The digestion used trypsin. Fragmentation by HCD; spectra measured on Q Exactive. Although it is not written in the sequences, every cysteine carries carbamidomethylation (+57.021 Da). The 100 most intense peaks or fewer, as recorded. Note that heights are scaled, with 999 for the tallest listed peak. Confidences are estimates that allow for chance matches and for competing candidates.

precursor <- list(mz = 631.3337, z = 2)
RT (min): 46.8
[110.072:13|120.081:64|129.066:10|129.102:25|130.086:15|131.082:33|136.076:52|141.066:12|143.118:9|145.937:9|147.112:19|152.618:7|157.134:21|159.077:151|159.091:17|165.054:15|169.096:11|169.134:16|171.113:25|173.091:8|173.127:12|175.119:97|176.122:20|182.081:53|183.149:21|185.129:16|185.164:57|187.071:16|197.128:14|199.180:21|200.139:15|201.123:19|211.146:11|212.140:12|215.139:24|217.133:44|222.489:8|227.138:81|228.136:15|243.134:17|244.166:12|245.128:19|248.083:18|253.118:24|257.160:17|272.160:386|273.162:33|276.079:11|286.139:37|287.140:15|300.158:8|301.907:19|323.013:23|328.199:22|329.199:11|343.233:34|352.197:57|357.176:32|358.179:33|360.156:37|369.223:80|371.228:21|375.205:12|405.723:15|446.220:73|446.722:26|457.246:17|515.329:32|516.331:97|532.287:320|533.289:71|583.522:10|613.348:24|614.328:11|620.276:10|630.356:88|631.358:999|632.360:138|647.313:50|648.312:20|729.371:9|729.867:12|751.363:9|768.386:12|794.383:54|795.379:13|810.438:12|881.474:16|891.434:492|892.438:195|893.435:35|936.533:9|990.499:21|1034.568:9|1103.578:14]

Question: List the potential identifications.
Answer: SALVPFDYPPR
Chance of being right: 99%
Lower-ranked matches: n/a

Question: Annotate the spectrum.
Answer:
m/z 120.081: Imm-F
m/z 131.082: a2
m/z 136.076: Imm-Y
m/z 141.066: b2-18
m/z 157.134: internal AL-28
m/z 159.077: b2
m/z 169.134: internal VP-28
m/z 175.119: y1
m/z 176.122: y1+i
m/z 185.129: internal AL
m/z 197.128: internal VP
m/z 217.133: internal PF-28
m/z 244.166: a3
m/z 245.128: internal PF
m/z 272.160: b3
m/z 273.162: b3+i
m/z 343.233: a4
m/z 352.197: y3-17
m/z 360.156: internal PFD
m/z 369.223: y3
m/z 371.228: b4
m/z 446.220: y7^2
m/z 446.722: y7^2+i
m/z 532.287: y4
m/z 533.289: y4+i
m/z 647.313: y5
m/z 648.312: y5+i
m/z 794.383: y6
m/z 795.379: y6+i
m/z 891.434: y7
m/z 892.438: y7+i
m/z 893.435: y7+2i
m/z 990.499: b9
m/z 1103.578: y9

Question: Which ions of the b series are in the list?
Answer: b2, b3, b4 and b9.

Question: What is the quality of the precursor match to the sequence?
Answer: The m/z should be 631.3324 in theory, so the error is +2.0 ppm.

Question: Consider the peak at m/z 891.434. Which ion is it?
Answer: At m/z 891.434: y7, corresponding to the last 7 residues (PFDYPPR), charge 1+.

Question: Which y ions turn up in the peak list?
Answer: y1, y3, y4, y5, y6, y7 and y9.